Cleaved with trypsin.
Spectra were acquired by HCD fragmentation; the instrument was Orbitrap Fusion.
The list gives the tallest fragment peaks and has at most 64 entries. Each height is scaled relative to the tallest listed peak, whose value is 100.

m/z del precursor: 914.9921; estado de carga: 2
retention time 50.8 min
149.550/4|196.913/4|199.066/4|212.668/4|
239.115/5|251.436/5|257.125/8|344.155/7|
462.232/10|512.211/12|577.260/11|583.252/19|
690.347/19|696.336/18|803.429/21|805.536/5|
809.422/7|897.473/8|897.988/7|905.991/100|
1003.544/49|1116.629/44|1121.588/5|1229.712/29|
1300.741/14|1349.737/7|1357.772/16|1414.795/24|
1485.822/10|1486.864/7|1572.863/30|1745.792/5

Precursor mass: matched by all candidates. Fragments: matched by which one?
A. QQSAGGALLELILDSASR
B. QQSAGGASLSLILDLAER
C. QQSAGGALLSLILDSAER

C; QQSAGGALLSLILDSAER.

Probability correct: 0.99
Peak identities: 239.115 -> b2-H2O+ | 257.125 -> b2+ | 344.155 -> b3+ | 462.232 -> y4+ | 512.211 -> b6-NH3+ | 577.260 -> y5+ | 583.252 -> b7-NH3+ | 690.347 -> y6+ | 696.336 -> b8-NH3+ | 803.429 -> y7+ | 809.422 -> b9-NH3+ | 905.991 -> precursor-H2O++ | 1003.544 -> y9+ | 1116.629 -> y10+ | 1229.712 -> y11+ | 1300.741 -> y12+ | 1349.737 -> b14-H2O+ | 1357.772 -> y13+ | 1414.795 -> y14+ | 1485.822 -> y15+ | 1572.863 -> y16+